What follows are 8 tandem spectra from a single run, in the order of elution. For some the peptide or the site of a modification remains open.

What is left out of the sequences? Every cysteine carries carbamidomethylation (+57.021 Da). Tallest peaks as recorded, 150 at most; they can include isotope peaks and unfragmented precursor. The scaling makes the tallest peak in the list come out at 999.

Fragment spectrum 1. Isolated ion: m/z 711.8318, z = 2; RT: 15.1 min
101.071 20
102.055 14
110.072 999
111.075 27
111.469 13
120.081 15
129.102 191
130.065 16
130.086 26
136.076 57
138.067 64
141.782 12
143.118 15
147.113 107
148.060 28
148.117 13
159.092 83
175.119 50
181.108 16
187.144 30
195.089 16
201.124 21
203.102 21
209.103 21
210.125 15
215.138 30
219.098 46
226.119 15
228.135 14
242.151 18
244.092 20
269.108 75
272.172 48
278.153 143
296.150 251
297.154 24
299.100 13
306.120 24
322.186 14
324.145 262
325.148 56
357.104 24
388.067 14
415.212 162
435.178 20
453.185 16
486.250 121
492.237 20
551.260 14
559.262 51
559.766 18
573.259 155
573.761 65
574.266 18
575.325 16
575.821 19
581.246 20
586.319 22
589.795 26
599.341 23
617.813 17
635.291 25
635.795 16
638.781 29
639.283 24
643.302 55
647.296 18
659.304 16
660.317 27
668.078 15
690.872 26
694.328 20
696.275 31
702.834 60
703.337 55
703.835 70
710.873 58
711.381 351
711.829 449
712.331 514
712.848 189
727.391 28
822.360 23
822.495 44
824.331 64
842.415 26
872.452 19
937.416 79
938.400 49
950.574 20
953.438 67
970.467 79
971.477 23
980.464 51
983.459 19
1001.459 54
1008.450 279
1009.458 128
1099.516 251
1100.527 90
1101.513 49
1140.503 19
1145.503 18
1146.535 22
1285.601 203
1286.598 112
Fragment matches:
m/z 147.113: y1
m/z 278.153: y2
m/z 415.212: y3
m/z 486.250: y4
m/z 599.341: y5
m/z 727.391: y6
m/z 842.415: y7
m/z 970.467: y8
m/z 1099.516: y9
m/z 1285.601: y10
m/z 643.302: y10^2
m/z 324.145: b2
m/z 453.185: b3
m/z 581.246: b4
m/z 696.275: b5
m/z 824.331: b6
m/z 937.416: b7
m/z 1008.450: b8
m/z 1145.503: b9
m/z 573.259: b9^2
m/z 638.781: b10^2
m/z 129.102: y1-H2O
m/z 130.086: y1-NH3
m/z 953.438: y8-NH3
m/z 435.178: b3-H2O
m/z 296.150: a2
m/z 980.464: a8
m/z 702.834: precursor-H2O^2
m/z 711.829: precursor^2
m/z 181.108: int AH-CO
m/z 209.103: int AH
m/z 242.151: int QI
m/z 244.092: int QD
m/z 269.108: int HM
m/z 322.186: int IAH
m/z 101.071: Q immonium
m/z 102.055: E immonium
m/z 110.072: H immonium
m/z 159.092: W immonium
m/z 111.075: H immonium 13C
m/z 148.117: y1 13C
m/z 297.154: a2 13C
m/z 325.148: b2 13C
m/z 573.761: b9^2 13C
m/z 574.266: b9^2 13C2
m/z 639.283: b10^2 13C
m/z 703.337: precursor-H2O^2 13C
m/z 703.835: precursor-H2O^2 13C2
m/z 712.331: precursor^2 13C
m/z 971.477: y8 13C
m/z 1009.458: b8 13C
m/z 1100.527: y9 13C
m/z 1286.598: y10 13C
Interpretation: HWEQDQIAHMK, very high
Calculated monoisotopic mass: 1421.6510 Da; Organism: Homo sapiens; Precursor neutral mass: 1421.649 Da

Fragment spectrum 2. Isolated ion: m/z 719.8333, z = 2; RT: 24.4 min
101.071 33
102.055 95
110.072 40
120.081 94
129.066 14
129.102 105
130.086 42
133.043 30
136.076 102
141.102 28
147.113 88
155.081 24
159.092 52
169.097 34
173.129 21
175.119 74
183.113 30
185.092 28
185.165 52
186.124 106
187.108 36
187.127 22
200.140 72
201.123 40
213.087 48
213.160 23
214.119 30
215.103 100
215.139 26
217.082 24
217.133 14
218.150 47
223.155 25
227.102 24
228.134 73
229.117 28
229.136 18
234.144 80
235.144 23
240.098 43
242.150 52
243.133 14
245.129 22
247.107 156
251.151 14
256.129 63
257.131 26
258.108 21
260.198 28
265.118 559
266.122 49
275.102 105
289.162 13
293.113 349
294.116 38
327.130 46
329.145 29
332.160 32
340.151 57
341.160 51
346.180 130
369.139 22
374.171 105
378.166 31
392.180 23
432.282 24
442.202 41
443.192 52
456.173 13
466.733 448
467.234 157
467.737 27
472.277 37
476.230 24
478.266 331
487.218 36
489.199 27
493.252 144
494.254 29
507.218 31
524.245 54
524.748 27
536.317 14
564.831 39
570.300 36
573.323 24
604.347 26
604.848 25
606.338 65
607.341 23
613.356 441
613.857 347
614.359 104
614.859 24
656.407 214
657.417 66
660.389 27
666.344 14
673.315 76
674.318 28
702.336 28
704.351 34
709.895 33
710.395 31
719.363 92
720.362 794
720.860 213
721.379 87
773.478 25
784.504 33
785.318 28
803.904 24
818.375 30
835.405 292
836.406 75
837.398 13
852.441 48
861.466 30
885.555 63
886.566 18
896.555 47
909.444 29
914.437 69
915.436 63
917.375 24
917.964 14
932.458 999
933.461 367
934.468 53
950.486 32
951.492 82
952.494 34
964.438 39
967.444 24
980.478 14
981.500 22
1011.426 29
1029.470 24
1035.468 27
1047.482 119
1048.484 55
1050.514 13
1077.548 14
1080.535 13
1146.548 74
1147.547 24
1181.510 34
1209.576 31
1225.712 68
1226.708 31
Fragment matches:
m/z 175.119: y1
m/z 289.162: y2
m/z 346.180: y3
m/z 493.252: y4
m/z 606.338: y5
m/z 835.405: y7
m/z 932.458: y8
m/z 466.733: y8^2
m/z 1047.482: y9
m/z 524.245: y9^2
m/z 1146.548: y10
m/z 293.113: b2
m/z 392.180: b3
m/z 476.230: y4-NH3
m/z 818.375: y7-NH3
m/z 1029.470: y9-H2O
m/z 275.102: b2-H2O
m/z 374.171: b3-H2O
m/z 489.199: b4-H2O
m/z 102.055: a1
m/z 265.118: a2
m/z 185.092: int DP-CO
m/z 187.108: int VD-CO
m/z 200.140: int NI-CO
m/z 213.087: int DP
m/z 215.103: int VD
m/z 228.134: int NI
m/z 327.130: int PN[Deamidated]N
m/z 378.166: int YVD
m/z 120.081: F immonium
m/z 136.076: Y immonium
m/z 229.136: int NI 13C
m/z 266.122: a2 13C
m/z 294.116: b2 13C
m/z 467.234: y8^2 13C
m/z 467.737: y8^2 13C2
m/z 494.254: y4 13C
m/z 524.748: y9^2 13C
m/z 607.341: y5 13C
m/z 836.406: y7 13C
m/z 933.461: y8 13C
m/z 934.468: y8 13C2
m/z 1048.484: y9 13C
m/z 1147.547: y10 13C
Interpretation: EYVDPN[Deamidated]NIFGNR, low or EYVDPNN[Deamidated]IFGNR, low
Too few site-determining ions to place the modification firmly.
Organism: Homo sapiens; Precursor neutral mass: 1437.652 Da

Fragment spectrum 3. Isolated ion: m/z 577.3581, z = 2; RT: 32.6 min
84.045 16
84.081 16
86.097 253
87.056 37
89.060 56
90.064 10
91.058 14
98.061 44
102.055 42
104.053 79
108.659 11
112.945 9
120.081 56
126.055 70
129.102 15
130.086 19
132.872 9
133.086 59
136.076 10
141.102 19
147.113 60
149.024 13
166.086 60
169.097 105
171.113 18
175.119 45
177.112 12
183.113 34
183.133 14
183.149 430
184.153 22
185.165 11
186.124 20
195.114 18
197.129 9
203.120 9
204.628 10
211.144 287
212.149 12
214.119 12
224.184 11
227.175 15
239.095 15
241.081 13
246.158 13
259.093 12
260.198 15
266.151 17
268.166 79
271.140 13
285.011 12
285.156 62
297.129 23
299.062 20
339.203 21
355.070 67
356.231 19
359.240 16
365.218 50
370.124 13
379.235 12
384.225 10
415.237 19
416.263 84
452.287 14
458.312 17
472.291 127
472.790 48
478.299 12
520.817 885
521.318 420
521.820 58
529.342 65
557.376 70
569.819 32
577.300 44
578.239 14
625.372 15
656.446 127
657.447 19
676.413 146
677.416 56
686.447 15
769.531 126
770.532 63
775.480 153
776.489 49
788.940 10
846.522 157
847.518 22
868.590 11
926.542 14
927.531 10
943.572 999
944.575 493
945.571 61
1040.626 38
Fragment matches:
m/z 175.119: y1
m/z 246.158: y2
m/z 359.240: y3
m/z 416.263: y4
m/z 529.342: y5
m/z 676.413: y6
m/z 775.480: y7
m/z 846.522: y8
m/z 943.572: y9
m/z 472.291: y9^2
m/z 1040.626: y10
m/z 520.817: y10^2
m/z 211.144: b2
m/z 379.235: b4
m/z 478.299: b5
m/z 625.372: b6
m/z 926.542: y9-NH3
m/z 183.149: a2
m/z 141.102: int PA-CO
m/z 169.097: int PA
m/z 171.113: int AV
m/z 195.114: int PP
m/z 266.151: int PPA
m/z 268.166: int PAV
m/z 365.218: int PPAV
m/z 415.237: int PAVF
m/z 86.097: L/I immonium
m/z 120.081: F immonium
m/z 184.153: a2 13C
m/z 212.149: b2 13C
m/z 472.790: y9^2 13C
m/z 521.318: y10^2 13C
m/z 521.820: y10^2 13C2
m/z 677.416: y6 13C
m/z 776.489: y7 13C
m/z 944.575: y9 13C
m/z 945.571: y9 13C2
Interpretation: LPPAVFLGLAR, very high
Calculated monoisotopic mass: 1152.7019 Da; Organism: Homo sapiens; Precursor neutral mass: 1152.702 Da

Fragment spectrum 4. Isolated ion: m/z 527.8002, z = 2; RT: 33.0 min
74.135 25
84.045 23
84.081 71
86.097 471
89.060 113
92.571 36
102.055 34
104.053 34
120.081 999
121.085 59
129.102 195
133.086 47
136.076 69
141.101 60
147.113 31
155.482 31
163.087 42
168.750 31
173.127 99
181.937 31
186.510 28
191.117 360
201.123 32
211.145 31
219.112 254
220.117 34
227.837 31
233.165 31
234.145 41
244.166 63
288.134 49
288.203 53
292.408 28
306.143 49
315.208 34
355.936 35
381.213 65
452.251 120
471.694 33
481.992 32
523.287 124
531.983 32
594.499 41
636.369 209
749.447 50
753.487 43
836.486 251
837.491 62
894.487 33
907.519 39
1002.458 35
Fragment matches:
m/z 147.113: y1
m/z 234.145: y2
m/z 381.213: y3
m/z 452.251: y4
m/z 523.287: y5
m/z 636.369: y6
m/z 749.447: y7
m/z 836.486: y8
m/z 907.519: y9
m/z 219.112: b2
m/z 306.143: b3
m/z 129.102: y1-H2O
m/z 288.134: b3-H2O
m/z 191.117: a2
m/z 173.127: int SI-CO
m/z 201.123: int SI
m/z 84.081: K-NH3 immonium
m/z 86.097: L/I immonium
m/z 120.081: F immonium
m/z 121.085: F immonium 13C
m/z 220.117: b2 13C
m/z 837.491: y8 13C
Interpretation: FASILAAFSK, very high
Calculated monoisotopic mass: 1053.5859 Da; Organism: Homo sapiens; Precursor neutral mass: 1053.586 Da

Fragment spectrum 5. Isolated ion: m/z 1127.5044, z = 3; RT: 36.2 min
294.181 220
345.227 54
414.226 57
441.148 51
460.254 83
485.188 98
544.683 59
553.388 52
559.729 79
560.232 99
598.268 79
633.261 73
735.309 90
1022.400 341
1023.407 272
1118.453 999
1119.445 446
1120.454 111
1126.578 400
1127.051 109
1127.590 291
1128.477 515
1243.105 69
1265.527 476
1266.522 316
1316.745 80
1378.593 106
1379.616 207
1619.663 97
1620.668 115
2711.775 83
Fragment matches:
m/z 345.227: y3
m/z 460.254: y4
m/z 735.309: y6
m/z 1118.453: y10
m/z 559.729: y10^2
m/z 1265.527: y11
m/z 633.261: y11^2
m/z 1378.593: y12
m/z 1022.400: b9
m/z 1619.663: b14
m/z 485.188: int EPEE
m/z 598.268: int PEEEL
m/z 560.232: y10^2 13C
m/z 1023.407: b9 13C
m/z 1266.522: y11 13C
m/z 1620.668: b14 13C
Interpretation: SSAQEDFQEPEEELPLTAIFPNGDCDDLGR via the M+1 peak, high
Calculated monoisotopic mass: 3378.4834 Da; Organism: Homo sapiens; Precursor neutral mass: 3379.491 Da (M+1 peak)

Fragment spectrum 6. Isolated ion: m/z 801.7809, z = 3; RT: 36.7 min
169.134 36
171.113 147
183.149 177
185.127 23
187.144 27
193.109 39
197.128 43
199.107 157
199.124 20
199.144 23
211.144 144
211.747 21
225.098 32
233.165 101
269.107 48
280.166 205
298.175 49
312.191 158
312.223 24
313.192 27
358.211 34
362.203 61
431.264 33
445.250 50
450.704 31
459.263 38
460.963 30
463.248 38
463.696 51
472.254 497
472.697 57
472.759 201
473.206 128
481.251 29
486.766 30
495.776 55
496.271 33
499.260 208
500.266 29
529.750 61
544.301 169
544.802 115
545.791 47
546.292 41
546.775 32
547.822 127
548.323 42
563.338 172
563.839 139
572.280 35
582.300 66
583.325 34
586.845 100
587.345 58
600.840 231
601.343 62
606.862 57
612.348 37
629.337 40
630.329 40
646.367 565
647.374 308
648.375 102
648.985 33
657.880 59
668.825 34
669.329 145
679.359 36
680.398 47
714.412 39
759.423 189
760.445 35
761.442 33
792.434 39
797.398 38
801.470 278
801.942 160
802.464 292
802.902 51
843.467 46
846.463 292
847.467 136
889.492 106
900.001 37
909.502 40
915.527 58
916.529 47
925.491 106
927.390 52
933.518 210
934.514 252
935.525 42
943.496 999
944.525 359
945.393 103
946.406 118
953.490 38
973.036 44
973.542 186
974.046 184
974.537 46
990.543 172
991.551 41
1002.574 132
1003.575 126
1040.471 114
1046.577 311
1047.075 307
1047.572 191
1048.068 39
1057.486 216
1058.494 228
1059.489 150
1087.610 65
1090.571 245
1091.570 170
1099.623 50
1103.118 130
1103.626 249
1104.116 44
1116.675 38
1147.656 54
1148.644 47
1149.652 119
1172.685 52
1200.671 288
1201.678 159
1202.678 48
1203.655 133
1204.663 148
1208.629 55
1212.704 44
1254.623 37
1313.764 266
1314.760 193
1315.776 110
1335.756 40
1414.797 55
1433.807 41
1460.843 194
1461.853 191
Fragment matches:
m/z 362.203: y3
m/z 499.260: y4
m/z 612.348: y5
m/z 759.423: y6
m/z 846.463: y7
m/z 943.496: y8
m/z 472.254: y8^2
m/z 1090.571: y9
m/z 545.791: y9^2
m/z 1203.655: y10
m/z 973.036: y16^2
m/z 1046.577: y17^2
m/z 1103.118: y18^2
m/z 199.107: b2
m/z 312.191: b3
m/z 459.263: b4
m/z 990.543: b8
m/z 495.776: b8^2
m/z 1087.610: b9
m/z 544.301: b9^2
m/z 1200.671: b10
m/z 600.840: b10^2
m/z 1313.764: b11
m/z 1460.843: b12
m/z 481.251: y4-H2O
m/z 925.491: y8-H2O
m/z 463.248: y8-H2O^2
m/z 486.766: b8-H2O^2
m/z 944.525: b16-NH3^2
m/z 171.113: a2
m/z 431.264: a4
m/z 1172.685: a10
m/z 183.149: int PI-CO
m/z 211.144: int PI
m/z 225.098: int HS
m/z 358.211: int PIF
m/z 582.300: int PSFIH
m/z 313.192: b3 13C
m/z 472.759: y8^2 13C
m/z 500.266: y4 13C
m/z 544.802: b9^2 13C
m/z 546.292: y9^2 13C
m/z 601.343: b10^2 13C
m/z 847.467: y7 13C
m/z 991.551: b8 13C
m/z 1047.075: y17^2 13C
m/z 1047.572: y17^2 13C2
m/z 1048.068: y17^2 13C3
m/z 1091.570: y9 13C
m/z 1103.626: y18^2 13C
m/z 1201.678: b10 13C
m/z 1202.678: b10 13C2
m/z 1204.663: y10 13C
m/z 1314.760: b11 13C
m/z 1461.853: b12 13C
Interpretation: TPIFFIRDPILFPSFIHSQK, very high
Calculated monoisotopic mass: 2402.3151 Da; Organism: Homo sapiens; Precursor neutral mass: 2402.321 Da

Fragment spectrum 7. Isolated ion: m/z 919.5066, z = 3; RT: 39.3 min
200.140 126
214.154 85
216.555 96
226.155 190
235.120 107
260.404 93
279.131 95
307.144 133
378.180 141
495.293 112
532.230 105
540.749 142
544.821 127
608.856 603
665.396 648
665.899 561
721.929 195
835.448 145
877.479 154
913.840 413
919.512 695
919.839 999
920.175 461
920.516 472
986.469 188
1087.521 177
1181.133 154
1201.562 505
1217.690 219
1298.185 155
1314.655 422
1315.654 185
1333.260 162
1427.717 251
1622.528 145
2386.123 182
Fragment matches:
m/z 307.144: y2
m/z 378.180: y3
m/z 986.469: y8
m/z 1087.521: y9
m/z 1201.562: y10
m/z 1314.655: y11
m/z 1427.717: y12
m/z 226.155: b2
m/z 495.293: b9^2
m/z 544.821: b10^2
m/z 608.856: b11^2
m/z 665.396: b12^2
m/z 721.929: b13^2
m/z 913.840: precursor-NH3^3
m/z 919.512: precursor^3
m/z 235.120: int PH
m/z 665.899: b12^2 13C
m/z 919.839: precursor^3 13C
m/z 920.175: precursor^3 13C2
m/z 920.516: precursor^3 13C3
m/z 1315.654: y11 13C
Interpretation: KPHIGLTELVQIIINTTHLEQACK, high
Calculated monoisotopic mass: 2755.5055 Da; Organism: Homo sapiens; Precursor neutral mass: 2755.498 Da

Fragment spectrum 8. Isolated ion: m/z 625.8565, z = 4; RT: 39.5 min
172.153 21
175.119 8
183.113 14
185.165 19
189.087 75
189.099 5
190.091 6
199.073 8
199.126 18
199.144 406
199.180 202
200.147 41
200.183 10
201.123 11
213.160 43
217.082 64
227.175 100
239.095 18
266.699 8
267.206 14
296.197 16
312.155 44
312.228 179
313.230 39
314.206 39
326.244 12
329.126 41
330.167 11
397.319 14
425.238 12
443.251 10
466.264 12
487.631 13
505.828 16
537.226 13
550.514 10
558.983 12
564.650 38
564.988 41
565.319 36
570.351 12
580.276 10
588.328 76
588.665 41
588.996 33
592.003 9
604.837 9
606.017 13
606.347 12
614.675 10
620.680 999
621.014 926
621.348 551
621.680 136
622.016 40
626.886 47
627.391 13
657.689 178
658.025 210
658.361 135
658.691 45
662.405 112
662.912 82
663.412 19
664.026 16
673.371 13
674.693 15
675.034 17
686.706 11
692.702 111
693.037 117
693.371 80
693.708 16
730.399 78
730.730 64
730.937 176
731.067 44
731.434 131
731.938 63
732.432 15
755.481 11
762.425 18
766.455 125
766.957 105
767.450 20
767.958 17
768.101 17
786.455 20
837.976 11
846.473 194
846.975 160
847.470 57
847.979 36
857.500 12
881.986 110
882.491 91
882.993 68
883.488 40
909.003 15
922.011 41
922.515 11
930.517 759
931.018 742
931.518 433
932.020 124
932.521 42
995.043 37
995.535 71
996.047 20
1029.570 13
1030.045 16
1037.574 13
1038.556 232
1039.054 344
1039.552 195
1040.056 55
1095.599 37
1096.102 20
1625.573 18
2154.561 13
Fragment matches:
m/z 175.119: y1
m/z 755.481: y6
m/z 505.828: y9^2
m/z 570.351: y10^2
m/z 662.405: y12^2
m/z 730.937: y13^2
m/z 487.631: y13^3
m/z 766.455: y14^2
m/z 846.473: y15^2
m/z 564.650: y15^3
m/z 881.986: y16^2
m/z 588.328: y16^3
m/z 930.517: y17^2
m/z 620.680: y17^3
m/z 995.043: y18^2
m/z 1038.556: y19^2
m/z 692.702: y19^3
m/z 730.399: y20^3
m/z 768.101: y21^3
m/z 199.144: b2
m/z 312.228: b3
m/z 922.011: y17-NH3^2
m/z 1030.045: y19-NH3^2
m/z 183.113: int LS-H2O
m/z 185.165: int VL-CO
m/z 189.087: int SE-CO
m/z 199.073: int SE-H2O
m/z 199.180: int LL-CO
m/z 201.123: int LS
m/z 213.160: int VL
m/z 217.082: int SE
m/z 227.175: int LL
m/z 296.197: int LLS-H2O
m/z 312.155: int LSE-H2O
m/z 314.206: int LLS
m/z 326.244: int VLL
m/z 329.126: int PAC
m/z 330.167: int LSE
m/z 443.251: int LLSE
m/z 537.226: int PACAH
m/z 190.091: int SE-CO 13C
m/z 200.147: b2 13C
m/z 200.183: int LL-CO 13C
m/z 313.230: b3 13C
m/z 564.988: y15^3 13C
m/z 565.319: y15^3 13C2
m/z 588.665: y16^3 13C
m/z 588.996: y16^3 13C2
m/z 621.014: y17^3 13C
m/z 621.348: y17^3 13C2
m/z 621.680: y17^3 13C3
m/z 662.912: y12^2 13C
m/z 663.412: y12^2 13C2
m/z 693.037: y19^3 13C
m/z 693.371: y19^3 13C2
m/z 693.708: y19^3 13C3
m/z 730.730: y20^3 13C
m/z 731.067: y20^3 13C2
m/z 731.434: y13^2 13C
m/z 731.938: y13^2 13C2
m/z 766.957: y14^2 13C
m/z 846.975: y15^2 13C
m/z 847.470: y15^2 13C2
m/z 847.979: y15^2 13C3
m/z 882.491: y16^2 13C
m/z 882.993: y16^2 13C2
m/z 883.488: y16^2 13C3
m/z 922.515: y17-NH3^2 13C
m/z 931.018: y17^2 13C
m/z 931.518: y17^2 13C2
m/z 932.020: y17^2 13C3
m/z 1039.054: y19^2 13C
m/z 1039.552: y19^2 13C2
m/z 1040.056: y19^2 13C3
Interpretation: VVLLSEPACAHALEALATLLRPR, very high
Calculated monoisotopic mass: 2499.3995 Da; Organism: Homo sapiens; Precursor neutral mass: 2499.397 Da

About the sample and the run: Sample origin: Homo sapiens. Sample details: run type: fraction series; strain: Hep3B; material: cells; health: hepatocellular carcinoma; method: Q Exactive, data-dependent LC-MS/MS; fraction: fraction 23. For these spectra the fragmentation method was HCD.